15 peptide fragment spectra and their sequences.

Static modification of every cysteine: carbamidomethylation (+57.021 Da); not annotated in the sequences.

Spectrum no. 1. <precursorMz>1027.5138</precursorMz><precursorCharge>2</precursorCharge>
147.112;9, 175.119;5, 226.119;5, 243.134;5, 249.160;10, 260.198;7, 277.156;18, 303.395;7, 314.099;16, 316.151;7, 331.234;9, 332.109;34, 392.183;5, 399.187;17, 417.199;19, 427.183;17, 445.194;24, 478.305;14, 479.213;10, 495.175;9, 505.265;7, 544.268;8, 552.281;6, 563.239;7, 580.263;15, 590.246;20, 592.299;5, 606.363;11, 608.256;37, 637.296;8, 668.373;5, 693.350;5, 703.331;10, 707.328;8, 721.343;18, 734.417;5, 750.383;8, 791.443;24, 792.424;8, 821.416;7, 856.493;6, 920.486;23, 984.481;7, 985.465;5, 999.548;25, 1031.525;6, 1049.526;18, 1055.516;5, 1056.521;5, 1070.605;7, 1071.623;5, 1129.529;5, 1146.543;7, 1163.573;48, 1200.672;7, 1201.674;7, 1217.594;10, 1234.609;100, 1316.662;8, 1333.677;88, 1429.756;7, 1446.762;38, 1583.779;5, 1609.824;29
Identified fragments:
| m/z | ion |
|---|---|
| 147.112 | y(1) |
| 260.198 | y(2) |
| 331.234 | y(3) |
| 478.305 | y(4) |
| 606.363 | y(5) |
| 734.417 | y(6) |
| 791.443 | y(7) |
| 920.486 | y(8) |
| 1049.526 | y(9) |
| 1163.573 | y(10) |
| 1234.609 | y(11) |
| 1333.677 | y(12) |
| 1446.762 | y(13) |
| 1609.824 | y(14) |
| 332.109 | b(3) |
| 445.194 | b(4) |
| 608.256 | b(5) |
| 721.343 | b(6) |
| 1031.525 | y(9)-H2O |
| 1146.543 | y(10)-NH3 |
| 1316.662 | y(12)-NH3 |
| 314.099 | b(3)-H2O |
| 427.183 | b(4)-H2O |
| 590.246 | b(5)-H2O |
| 703.331 | b(6)-H2O |
| 417.199 | a(4) |
| 580.263 | a(5) |
| 693.350 | a(6) |
| 249.160 | int. IY-CO |
| 277.156 | int. IY |
| 316.151 | int. SDI |
| 392.183 | int. DIY |
| 479.213 | int. SDIY |
| 505.265 | int. DIYI |
Possible peptides: {"ESDIYIVANEEGQQFALK": "high, 99%"}
Taxon: Homo sapiens

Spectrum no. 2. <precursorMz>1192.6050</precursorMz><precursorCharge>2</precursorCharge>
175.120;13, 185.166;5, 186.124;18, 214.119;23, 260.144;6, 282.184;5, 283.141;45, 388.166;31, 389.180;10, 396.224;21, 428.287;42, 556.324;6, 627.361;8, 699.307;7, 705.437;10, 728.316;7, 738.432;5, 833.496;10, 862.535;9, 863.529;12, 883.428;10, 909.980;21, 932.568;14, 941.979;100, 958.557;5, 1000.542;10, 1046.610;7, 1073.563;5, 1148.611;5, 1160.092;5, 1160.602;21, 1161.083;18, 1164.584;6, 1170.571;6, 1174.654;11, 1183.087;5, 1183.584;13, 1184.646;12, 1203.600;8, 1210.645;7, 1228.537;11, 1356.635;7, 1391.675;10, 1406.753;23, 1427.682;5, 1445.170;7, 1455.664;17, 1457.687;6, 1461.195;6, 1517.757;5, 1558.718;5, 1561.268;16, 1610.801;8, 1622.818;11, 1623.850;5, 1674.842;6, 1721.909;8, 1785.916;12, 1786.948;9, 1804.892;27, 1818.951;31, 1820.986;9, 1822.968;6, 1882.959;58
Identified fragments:
| m/z | ion |
|---|---|
| 175.120 | y(1) |
| 556.324 | y(5) |
| 627.361 | y(6) |
| 958.557 | y(9) |
| 1073.563 | y(10) |
| 1210.645 | y(11) |
| 1406.753 | y(13) |
| 1622.818 | y(15) |
| 1721.909 | y(16) |
| 1822.968 | y(17) |
| 1610.801 | b(15) |
| 1160.602 | precursor-CH4SO²⁺ |
| 1183.584 | precursor-H2O²⁺ |
Possible peptides: {"AETLM[Oxidation]TVTDPVHDIAFAPNLGR": "fairly high, 90%"}
Taxon: Homo sapiens

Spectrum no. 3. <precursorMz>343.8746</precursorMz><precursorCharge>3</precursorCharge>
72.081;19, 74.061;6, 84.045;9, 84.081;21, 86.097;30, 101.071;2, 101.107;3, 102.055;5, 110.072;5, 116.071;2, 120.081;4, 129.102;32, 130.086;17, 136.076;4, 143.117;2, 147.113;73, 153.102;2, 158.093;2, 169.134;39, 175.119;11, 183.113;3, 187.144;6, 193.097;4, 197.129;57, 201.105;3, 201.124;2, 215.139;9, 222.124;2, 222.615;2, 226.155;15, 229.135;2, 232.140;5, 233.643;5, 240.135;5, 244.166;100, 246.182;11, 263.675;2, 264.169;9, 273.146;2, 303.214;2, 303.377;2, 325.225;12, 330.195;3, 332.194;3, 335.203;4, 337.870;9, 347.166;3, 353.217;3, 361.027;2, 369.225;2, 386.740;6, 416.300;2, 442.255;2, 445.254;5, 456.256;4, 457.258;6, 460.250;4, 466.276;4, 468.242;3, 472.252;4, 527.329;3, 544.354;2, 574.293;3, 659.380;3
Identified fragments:
| m/z | ion |
|---|---|
| 147.113 | y(1) |
| 74.061 | y(1)²⁺ |
| 303.214 | y(2) |
| 416.300 | y(3) |
| 544.354 | y(4) |
| 659.380 | y(5) |
| 330.195 | y(5)²⁺ |
| 386.740 | y(6)²⁺ |
| 442.255 | b(7)²⁺ |
| 129.102 | y(1)-H2O |
| 130.086 | y(1)-NH3 |
| 527.329 | y(4)-NH3 |
| 264.169 | y(4)-NH3²⁺ |
| 240.135 | b(2)-H2O |
| 353.217 | b(3)-H2O |
| 468.242 | b(4)-H2O |
| 102.055 | a(1) |
| 337.870 | precursor-H2O³⁺ |
| 84.045 | immonium E-H2O |
| 84.081 | immonium K-NH3 |
| 86.097 | immonium L/I |
| 101.071 | immonium Q |
| 101.107 | immonium K |
Possible peptides: {"EKLDQLRK": "high, 99%"}
Taxon: Homo sapiens

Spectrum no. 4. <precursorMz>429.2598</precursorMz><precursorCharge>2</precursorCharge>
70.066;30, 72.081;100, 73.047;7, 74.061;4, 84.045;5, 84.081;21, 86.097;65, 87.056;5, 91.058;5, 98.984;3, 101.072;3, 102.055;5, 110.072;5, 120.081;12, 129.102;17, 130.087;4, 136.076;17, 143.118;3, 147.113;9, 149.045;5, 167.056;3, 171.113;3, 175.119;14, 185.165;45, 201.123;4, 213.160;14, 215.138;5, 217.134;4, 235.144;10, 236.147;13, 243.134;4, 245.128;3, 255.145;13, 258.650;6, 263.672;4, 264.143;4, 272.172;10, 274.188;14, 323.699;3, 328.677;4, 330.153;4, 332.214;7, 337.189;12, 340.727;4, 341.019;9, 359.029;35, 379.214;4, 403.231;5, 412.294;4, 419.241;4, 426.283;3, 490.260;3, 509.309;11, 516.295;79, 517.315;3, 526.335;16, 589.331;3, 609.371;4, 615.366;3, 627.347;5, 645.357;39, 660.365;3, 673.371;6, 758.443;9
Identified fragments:
| m/z | ion |
|---|---|
| 175.119 | y(1) |
| 274.188 | y(2) |
| 403.231 | y(3) |
| 645.357 | y(5) |
| 758.443 | y(6) |
| 213.160 | b(2) |
| 627.347 | y(5)-H2O |
| 185.165 | a(2) |
| 72.081 | immonium V |
| 84.045 | immonium E-H2O |
| 86.097 | immonium L/I |
| 102.055 | immonium E |
Possible peptides: {"VLELEVR": "fairly high, 95%"}

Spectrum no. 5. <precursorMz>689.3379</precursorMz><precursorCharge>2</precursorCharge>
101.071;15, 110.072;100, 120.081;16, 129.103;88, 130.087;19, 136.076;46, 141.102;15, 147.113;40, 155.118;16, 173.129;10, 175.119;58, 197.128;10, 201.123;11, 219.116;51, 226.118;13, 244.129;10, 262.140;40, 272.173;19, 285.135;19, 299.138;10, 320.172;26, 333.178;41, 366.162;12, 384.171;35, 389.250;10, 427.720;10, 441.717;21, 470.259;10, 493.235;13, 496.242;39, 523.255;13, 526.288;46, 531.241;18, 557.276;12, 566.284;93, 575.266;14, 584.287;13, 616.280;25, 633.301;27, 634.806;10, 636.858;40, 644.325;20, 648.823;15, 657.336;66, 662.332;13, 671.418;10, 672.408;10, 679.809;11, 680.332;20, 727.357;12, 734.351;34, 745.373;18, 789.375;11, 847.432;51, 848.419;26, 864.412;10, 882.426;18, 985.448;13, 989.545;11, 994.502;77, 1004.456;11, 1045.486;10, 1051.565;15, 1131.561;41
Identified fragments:
| m/z | ion |
|---|---|
| 147.113 | y(1) |
| 262.140 | y(2) |
| 333.178 | y(3) |
| 496.242 | y(4) |
| 633.301 | y(5) |
| 734.351 | y(6) |
| 847.432 | y(7) |
| 994.502 | y(8) |
| 1131.561 | y(9) |
| 566.284 | y(9)²⁺ |
| 384.171 | b(3) |
| 531.241 | b(4) |
| 644.325 | b(5) |
| 745.373 | b(6) |
| 882.426 | b(7) |
| 441.717 | b(7)²⁺ |
| 1045.486 | b(8) |
| 523.255 | b(8)²⁺ |
| 616.280 | b(10)²⁺ |
| 129.103 | y(1)-H2O |
| 130.087 | y(1)-NH3 |
| 244.129 | y(2)-H2O |
| 557.276 | y(9)-H2O²⁺ |
| 320.172 | b(3)-CH4SO |
| 366.162 | b(3)-H2O |
| 727.357 | b(6)-H2O |
| 864.412 | b(7)-H2O |
| 219.116 | a(2) |
| 657.336 | precursor-CH4SO²⁺ |
| 680.332 | precursor-H2O²⁺ |
| 285.135 | int. HF |
| 110.072 | immonium H |
| 120.081 | immonium F |
| 136.076 | immonium Y |
Possible peptides: {"M[Oxidation]VHFLTHYADK": "high, 99%"}
Taxon: Homo sapiens

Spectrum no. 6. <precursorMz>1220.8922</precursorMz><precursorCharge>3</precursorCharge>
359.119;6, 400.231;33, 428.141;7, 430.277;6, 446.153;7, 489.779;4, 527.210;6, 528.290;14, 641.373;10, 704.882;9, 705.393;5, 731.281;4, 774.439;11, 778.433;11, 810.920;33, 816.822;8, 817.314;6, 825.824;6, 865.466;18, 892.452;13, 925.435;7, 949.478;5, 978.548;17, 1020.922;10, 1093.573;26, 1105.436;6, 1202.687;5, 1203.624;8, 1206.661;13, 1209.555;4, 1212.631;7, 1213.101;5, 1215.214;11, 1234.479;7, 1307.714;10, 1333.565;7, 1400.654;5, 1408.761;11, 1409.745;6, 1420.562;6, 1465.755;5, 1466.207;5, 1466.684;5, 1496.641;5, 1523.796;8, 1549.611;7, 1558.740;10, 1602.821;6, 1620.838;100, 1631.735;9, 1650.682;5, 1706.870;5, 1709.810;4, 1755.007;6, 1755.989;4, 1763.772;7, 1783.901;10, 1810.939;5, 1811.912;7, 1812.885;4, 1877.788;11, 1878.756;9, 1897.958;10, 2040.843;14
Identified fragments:
| m/z | ion |
|---|---|
| 400.231 | y(3) |
| 528.290 | y(4) |
| 641.373 | y(5) |
| 778.433 | y(6) |
| 865.466 | y(7) |
| 978.548 | y(8) |
| 489.779 | y(8)²⁺ |
| 1093.573 | y(9) |
| 1206.661 | y(10) |
| 1307.714 | y(11) |
| 1408.761 | y(12) |
| 704.882 | y(12)²⁺ |
| 1523.796 | y(13) |
| 1620.838 | y(14) |
| 810.920 | y(14)²⁺ |
| 1783.901 | y(15) |
| 892.452 | y(15)²⁺ |
| 1897.958 | y(16) |
| 949.478 | y(16)²⁺ |
| 1558.740 | y(27)²⁺ |
| 359.119 | b(3) |
| 446.153 | b(4) |
| 731.281 | b(7) |
| 1105.436 | b(10) |
| 1234.479 | b(11) |
| 1420.562 | b(13) |
| 1549.611 | b(14) |
| 825.824 | b(15)²⁺ |
| 1877.788 | b(17) |
| 2040.843 | b(18) |
| 1020.922 | b(18)²⁺ |
| 1602.821 | y(14)-H2O |
| 428.141 | b(4)-H2O |
| 527.210 | b(5)-H2O |
| 816.822 | b(15)-H2O²⁺ |
| 817.314 | b(15)-NH3²⁺ |
| 1333.565 | b(24)-NH3²⁺ |
| 1215.214 | precursor-NH3³⁺ |
Possible peptides: {"DQDSVGEMKDEGEETLNYPDTTIDLSHLQPQR": "high, 99%"}
Taxon: Homo sapiens

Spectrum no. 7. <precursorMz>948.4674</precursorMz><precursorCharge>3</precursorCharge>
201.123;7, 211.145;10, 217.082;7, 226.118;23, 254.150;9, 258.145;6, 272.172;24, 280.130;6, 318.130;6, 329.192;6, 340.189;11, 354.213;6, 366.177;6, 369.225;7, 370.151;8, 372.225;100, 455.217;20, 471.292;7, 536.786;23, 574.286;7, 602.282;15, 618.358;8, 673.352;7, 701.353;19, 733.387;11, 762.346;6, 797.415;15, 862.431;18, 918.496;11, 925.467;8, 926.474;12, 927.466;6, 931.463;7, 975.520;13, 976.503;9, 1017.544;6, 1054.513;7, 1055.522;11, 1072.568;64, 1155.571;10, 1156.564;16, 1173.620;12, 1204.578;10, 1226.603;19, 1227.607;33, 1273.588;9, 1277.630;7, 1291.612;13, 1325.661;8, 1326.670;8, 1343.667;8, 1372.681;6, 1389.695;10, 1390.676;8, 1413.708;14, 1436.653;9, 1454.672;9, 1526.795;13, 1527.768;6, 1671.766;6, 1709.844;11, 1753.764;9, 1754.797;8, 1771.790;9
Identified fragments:
| m/z | ion |
|---|---|
| 372.225 | y(3) |
| 471.292 | y(4) |
| 618.358 | y(5) |
| 733.387 | y(6) |
| 862.431 | y(7) |
| 975.520 | y(8) |
| 1072.568 | y(9) |
| 536.786 | y(9)²⁺ |
| 1173.620 | y(10) |
| 1389.695 | y(12) |
| 1754.797 | y(15) |
| 1204.578 | b(11) |
| 1291.612 | b(12) |
| 1454.672 | b(13) |
| 1771.790 | b(16) |
| 258.145 | y(2)-NH3 |
| 354.213 | y(3)-H2O |
| 1055.522 | y(9)-NH3 |
| 1372.681 | y(12)-NH3 |
| 254.150 | b(3)-H2O |
| 1227.607 | b(12)-CH4SO |
| 1273.588 | b(12)-H2O |
| 1390.676 | b(13)-CH4SO |
| 1436.653 | b(13)-H2O |
| 762.346 | b(14)-H2O²⁺ |
| 1753.764 | b(16)-H2O |
| 201.123 | int. TV |
| 211.145 | int. PL |
| 217.082 | int. SE |
| 226.118 | int. PQ |
| 318.130 | int. SET |
| 340.189 | int. PLE |
| 455.217 | int. PLED |
| 602.282 | int. PLEDF |
| 701.353 | int. PLEDFV |
Possible peptides: {"IGTVSIFHM[Oxidation]SDSYSETPLEDFVPQK": "fairly high, 90%"}
Taxon: Homo sapiens

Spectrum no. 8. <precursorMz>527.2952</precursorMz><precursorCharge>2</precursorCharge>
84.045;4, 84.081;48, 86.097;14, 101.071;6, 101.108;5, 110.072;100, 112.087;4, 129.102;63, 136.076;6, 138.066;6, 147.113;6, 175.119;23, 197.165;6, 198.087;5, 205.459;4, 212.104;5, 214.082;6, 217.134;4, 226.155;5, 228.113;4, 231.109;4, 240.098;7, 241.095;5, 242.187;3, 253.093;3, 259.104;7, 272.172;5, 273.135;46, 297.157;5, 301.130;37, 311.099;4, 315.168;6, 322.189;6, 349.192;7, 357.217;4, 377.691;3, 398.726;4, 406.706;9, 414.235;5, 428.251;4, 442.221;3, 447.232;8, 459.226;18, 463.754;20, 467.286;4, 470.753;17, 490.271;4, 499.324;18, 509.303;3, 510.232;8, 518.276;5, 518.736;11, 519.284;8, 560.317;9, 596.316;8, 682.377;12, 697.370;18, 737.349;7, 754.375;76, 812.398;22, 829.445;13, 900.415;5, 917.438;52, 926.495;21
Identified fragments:
| m/z | ion |
|---|---|
| 175.119 | y(1) |
| 447.232 | y(4) |
| 560.317 | y(5) |
| 697.370 | y(6) |
| 349.192 | y(6)²⁺ |
| 812.398 | y(7) |
| 406.706 | y(7)²⁺ |
| 470.753 | y(8)²⁺ |
| 242.187 | b(2) |
| 357.217 | b(3) |
| 84.045 | immonium Q-NH3 |
| 84.081 | immonium K-NH3 |
| 86.097 | immonium L/I |
| 101.071 | immonium Q |
| 101.108 | immonium K |
| 110.072 | immonium H |
| 112.087 | immonium R-NH3 |
Possible peptides: {"IKDHLQSGR": "high, 99%"}
Taxon: Homo sapiens

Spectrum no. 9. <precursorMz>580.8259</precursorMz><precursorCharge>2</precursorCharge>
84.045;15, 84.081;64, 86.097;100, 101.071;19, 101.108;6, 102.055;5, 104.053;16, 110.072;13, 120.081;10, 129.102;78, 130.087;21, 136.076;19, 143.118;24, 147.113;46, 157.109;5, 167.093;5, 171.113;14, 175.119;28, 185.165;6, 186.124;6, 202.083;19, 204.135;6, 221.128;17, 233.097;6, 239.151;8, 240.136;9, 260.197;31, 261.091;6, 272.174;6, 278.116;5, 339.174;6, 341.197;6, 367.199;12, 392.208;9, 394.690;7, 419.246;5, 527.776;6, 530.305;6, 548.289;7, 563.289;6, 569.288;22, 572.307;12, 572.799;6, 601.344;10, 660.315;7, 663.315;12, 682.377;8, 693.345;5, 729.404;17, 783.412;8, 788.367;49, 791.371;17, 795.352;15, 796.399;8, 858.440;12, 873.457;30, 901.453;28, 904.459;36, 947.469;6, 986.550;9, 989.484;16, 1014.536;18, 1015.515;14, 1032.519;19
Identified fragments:
| m/z | ion |
|---|---|
| 147.113 | y(1) |
| 260.197 | y(2) |
| 660.315 | b(6) |
| 788.367 | b(7) |
| 394.690 | b(7)²⁺ |
| 901.453 | b(8) |
| 1014.536 | b(9) |
| 129.102 | y(1)-H2O |
| 130.087 | y(1)-NH3 |
| 873.457 | a(8) |
| 986.550 | a(9) |
| 572.307 | precursor-NH3²⁺ |
| 84.045 | immonium E-H2O |
| 84.081 | immonium K-NH3 |
| 86.097 | immonium L/I |
| 101.071 | immonium Q |
| 101.108 | immonium K |
| 102.055 | immonium E |
| 136.076 | immonium Y |
Possible peptides: {"RYPEGGQILK": "fairly high, 90%"}
Taxon: Homo sapiens

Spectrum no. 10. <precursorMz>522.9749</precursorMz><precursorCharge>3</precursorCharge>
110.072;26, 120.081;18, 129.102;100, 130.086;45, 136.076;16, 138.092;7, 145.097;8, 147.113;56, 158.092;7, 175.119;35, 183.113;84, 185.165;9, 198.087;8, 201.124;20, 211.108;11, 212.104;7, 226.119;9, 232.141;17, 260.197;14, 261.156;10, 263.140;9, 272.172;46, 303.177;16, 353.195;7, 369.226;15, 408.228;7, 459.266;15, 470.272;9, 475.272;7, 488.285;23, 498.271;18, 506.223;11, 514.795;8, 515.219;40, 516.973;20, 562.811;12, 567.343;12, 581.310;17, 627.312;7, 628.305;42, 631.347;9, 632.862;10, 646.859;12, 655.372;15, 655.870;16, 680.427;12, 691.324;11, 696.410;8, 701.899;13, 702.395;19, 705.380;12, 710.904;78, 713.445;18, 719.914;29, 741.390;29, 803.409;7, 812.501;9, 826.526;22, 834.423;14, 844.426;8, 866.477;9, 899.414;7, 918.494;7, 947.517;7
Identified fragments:
| m/z | ion |
|---|---|
| 147.113 | y(1) |
| 713.445 | y(6) |
| 826.526 | y(7) |
| 515.219 | b(4) |
| 628.305 | b(5) |
| 741.390 | b(6) |
| 562.811 | b(9)²⁺ |
| 646.859 | b(11)²⁺ |
| 710.904 | b(12)²⁺ |
| 129.102 | y(1)-H2O |
| 130.086 | y(1)-NH3 |
| 696.410 | y(6)-NH3 |
| 701.899 | b(12)-H2O²⁺ |
| 702.395 | b(12)-NH3²⁺ |
| 516.973 | precursor-H2O³⁺ |
Possible peptides: {"QRDDILINRPAKK": "high, 99%"}
Taxon: Homo sapiens

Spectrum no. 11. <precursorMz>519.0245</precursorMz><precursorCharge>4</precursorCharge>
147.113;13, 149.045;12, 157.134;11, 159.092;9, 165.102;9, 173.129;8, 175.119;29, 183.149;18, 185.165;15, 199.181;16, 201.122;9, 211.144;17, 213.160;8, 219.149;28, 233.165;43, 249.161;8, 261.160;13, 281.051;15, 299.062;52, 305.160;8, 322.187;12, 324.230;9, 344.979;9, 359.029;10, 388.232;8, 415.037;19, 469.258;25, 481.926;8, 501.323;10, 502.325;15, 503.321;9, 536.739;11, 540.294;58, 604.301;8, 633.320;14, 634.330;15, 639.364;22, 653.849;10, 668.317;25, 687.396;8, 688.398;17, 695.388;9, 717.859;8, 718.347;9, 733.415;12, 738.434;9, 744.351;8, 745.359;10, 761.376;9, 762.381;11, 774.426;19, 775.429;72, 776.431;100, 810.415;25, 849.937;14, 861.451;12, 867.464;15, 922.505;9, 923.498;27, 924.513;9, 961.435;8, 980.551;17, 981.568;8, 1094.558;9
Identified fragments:
| m/z | ion |
|---|---|
| 175.119 | y(1) |
| 322.187 | y(2) |
| 469.258 | y(3) |
| 540.294 | y(4) |
| 639.364 | y(5) |
| 738.434 | y(6) |
| 867.464 | y(7) |
| 980.551 | y(8) |
| 849.937 | y(14)²⁺ |
| 668.317 | b(11)²⁺ |
| 717.859 | b(12)²⁺ |
| 305.160 | y(2)-NH3 |
| 219.149 | a(2) |
Possible peptides: {"VFQSLEDHHLEVVAFFR": "high, 99%"}
Taxon: Homo sapiens

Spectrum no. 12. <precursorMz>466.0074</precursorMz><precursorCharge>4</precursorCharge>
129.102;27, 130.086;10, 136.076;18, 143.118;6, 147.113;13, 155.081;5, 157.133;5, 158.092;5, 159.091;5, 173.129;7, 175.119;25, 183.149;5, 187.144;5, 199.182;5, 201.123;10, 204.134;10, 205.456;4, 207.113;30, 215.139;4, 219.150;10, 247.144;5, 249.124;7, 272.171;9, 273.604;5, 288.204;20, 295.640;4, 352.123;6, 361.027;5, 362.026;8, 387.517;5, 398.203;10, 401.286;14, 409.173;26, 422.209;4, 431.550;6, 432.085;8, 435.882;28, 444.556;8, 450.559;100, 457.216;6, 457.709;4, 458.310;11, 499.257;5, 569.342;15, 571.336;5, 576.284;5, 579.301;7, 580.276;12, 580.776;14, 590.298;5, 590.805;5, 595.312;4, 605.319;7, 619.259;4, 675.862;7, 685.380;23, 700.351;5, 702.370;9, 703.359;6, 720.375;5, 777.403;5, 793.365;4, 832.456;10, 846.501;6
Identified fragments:
| m/z | ion |
|---|---|
| 175.119 | y(1) |
| 288.204 | y(2) |
| 401.286 | y(3) |
| 846.501 | y(8) |
| 675.862 | y(12)²⁺ |
| 398.203 | b(4) |
| 158.092 | y(1)-NH3 |
| 247.144 | b(5)-H2O²⁺ |
| 136.076 | immonium Y |
Possible peptides: {"KDGPLGFYHGLSSTLLR": "fairly high, 90%"}
Taxon: Homo sapiens

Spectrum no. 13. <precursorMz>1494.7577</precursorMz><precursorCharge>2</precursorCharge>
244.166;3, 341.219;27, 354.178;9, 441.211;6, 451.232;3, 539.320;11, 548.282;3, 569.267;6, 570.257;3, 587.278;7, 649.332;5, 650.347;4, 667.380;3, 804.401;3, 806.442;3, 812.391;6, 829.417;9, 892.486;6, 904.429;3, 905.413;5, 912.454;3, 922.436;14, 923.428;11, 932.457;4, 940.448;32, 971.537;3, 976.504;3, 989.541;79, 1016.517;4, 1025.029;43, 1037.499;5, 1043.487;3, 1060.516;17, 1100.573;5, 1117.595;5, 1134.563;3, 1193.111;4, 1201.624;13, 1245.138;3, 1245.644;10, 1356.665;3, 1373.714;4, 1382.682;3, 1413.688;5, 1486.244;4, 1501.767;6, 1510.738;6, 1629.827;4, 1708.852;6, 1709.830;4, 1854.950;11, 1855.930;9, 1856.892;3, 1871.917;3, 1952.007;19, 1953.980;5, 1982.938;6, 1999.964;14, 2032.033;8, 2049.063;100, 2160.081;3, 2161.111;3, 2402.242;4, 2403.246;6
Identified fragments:
| m/z | ion |
|---|---|
| 244.166 | y(2) |
| 341.219 | y(3) |
| 539.320 | y(5) |
| 667.380 | y(6) |
| 892.486 | y(8) |
| 989.541 | y(9) |
| 1117.595 | y(10) |
| 1245.644 | y(11) |
| 1373.714 | y(12) |
| 1501.767 | y(13) |
| 1629.827 | y(14) |
| 1854.950 | y(16) |
| 1952.007 | y(17) |
| 976.504 | y(17)²⁺ |
| 2049.063 | y(18) |
| 1025.029 | y(18)²⁺ |
| 2402.242 | y(21) |
| 1201.624 | y(21)²⁺ |
| 1245.138 | y(22)²⁺ |
| 587.278 | b(7) |
| 812.391 | b(9) |
| 940.448 | b(10) |
| 1037.499 | b(11) |
| 1134.563 | b(12) |
| 1871.917 | b(18) |
| 1999.964 | b(19) |
| 650.347 | y(6)-NH3 |
| 971.537 | y(9)-H2O |
| 1100.573 | y(10)-NH3 |
| 2032.033 | y(18)-NH3 |
| 1016.517 | y(18)-NH3²⁺ |
| 2160.081 | y(19)-NH3 |
| 1193.111 | y(21)-NH3²⁺ |
| 354.178 | b(5)-H2O |
| 569.267 | b(7)-H2O |
| 570.257 | b(7)-NH3 |
| 922.436 | b(10)-H2O |
| 923.428 | b(10)-NH3 |
| 1982.938 | b(19)-NH3 |
| 912.454 | a(10) |
| 1486.244 | precursor-NH3²⁺ |
| 441.211 | int. QSPQ |
| 451.232 | int. PQQP |
| 548.282 | int. PQQPP |
| 649.332 | int. PPQQPT |
| 2403.246 | y(21) iso1 |
Possible peptides: {"GSGVAQSPQQPPPQQQQQQPPQQPTPPK": "high, 99%"}
Taxon: Homo sapiens

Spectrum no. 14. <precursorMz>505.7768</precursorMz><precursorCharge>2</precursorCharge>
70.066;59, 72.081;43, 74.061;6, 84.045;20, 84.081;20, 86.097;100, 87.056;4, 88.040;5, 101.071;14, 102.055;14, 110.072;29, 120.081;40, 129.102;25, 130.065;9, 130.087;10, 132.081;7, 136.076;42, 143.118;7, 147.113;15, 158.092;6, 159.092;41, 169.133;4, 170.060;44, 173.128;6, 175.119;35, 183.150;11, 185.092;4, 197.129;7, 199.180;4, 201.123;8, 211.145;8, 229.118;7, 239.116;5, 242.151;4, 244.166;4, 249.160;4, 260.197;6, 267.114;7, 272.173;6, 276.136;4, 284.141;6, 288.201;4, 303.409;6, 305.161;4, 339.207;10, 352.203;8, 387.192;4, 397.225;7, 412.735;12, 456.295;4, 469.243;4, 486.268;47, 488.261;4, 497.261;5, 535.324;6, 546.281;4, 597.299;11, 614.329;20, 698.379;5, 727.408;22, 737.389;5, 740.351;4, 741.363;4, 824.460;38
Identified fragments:
| m/z | ion |
|---|---|
| 175.119 | y(1) |
| 486.268 | y(4) |
| 614.329 | y(5) |
| 727.408 | y(6) |
| 824.460 | y(7) |
| 412.735 | y(7)²⁺ |
| 284.141 | b(2) |
| 397.225 | b(3) |
| 158.092 | y(1)-NH3 |
| 469.243 | y(4)-NH3 |
| 597.299 | y(5)-NH3 |
| 497.261 | precursor-NH3²⁺ |
| 169.133 | int. PV-CO |
| 183.150 | int. PL-CO |
| 197.129 | int. PV |
| 211.145 | int. PL |
| 242.151 | int. LQ |
| 535.324 | int. PLQPV |
| 70.066 | immonium P |
| 72.081 | immonium V |
| 84.045 | immonium Q-NH3 |
| 86.097 | immonium L/I |
| 88.040 | immonium D |
| 101.071 | immonium Q |
| 159.092 | immonium W |
Possible peptides: {"WPLQPVDR": "high, 99%"}
Taxon: Homo sapiens

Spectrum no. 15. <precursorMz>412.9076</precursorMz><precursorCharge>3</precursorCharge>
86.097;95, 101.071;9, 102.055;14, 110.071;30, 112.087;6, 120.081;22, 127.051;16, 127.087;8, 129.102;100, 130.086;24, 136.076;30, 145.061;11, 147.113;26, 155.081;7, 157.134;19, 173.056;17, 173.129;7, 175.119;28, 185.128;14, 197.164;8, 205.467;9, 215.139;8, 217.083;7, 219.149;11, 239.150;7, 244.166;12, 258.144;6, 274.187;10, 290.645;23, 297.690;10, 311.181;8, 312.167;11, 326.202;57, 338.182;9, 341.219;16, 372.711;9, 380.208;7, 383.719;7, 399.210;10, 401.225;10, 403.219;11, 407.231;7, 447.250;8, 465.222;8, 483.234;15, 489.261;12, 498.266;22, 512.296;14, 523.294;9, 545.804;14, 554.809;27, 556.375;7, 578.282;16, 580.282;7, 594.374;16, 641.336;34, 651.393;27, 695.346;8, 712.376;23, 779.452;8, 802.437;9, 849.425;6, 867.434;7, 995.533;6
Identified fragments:
| m/z | ion |
|---|---|
| 147.113 | y(1) |
| 779.452 | y(6) |
| 995.533 | y(8) |
| 498.266 | y(8)²⁺ |
| 554.809 | y(9)²⁺ |
| 545.804 | b(9)²⁺ |
| 129.102 | y(1)-H2O |
| 130.086 | y(1)-NH3 |
| 489.261 | y(8)-H2O²⁺ |
| 407.231 | precursor-NH3³⁺ |
| 86.097 | immonium L/I |
| 102.055 | immonium E |
| 110.071 | immonium H |
| 112.087 | immonium R-NH3 |
Possible peptides: {"KLSELERPHK": "fairly high, 90%"}
Taxon: Homo sapiens

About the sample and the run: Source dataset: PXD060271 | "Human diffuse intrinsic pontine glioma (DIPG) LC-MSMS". Derived from Homo sapiens. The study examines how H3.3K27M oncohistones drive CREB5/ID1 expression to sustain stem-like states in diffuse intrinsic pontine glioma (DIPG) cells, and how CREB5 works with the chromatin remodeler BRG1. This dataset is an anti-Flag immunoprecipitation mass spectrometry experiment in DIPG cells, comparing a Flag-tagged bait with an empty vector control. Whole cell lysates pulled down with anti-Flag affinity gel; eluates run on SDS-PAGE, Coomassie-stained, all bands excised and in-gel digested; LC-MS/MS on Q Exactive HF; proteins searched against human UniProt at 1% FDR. Conditions of this sample: material: cells; extract: anti-Flag immunoprecipitation. Proteins were digested with trypsin. MS instrument: Q Exactive HF | fragmentation: HCD.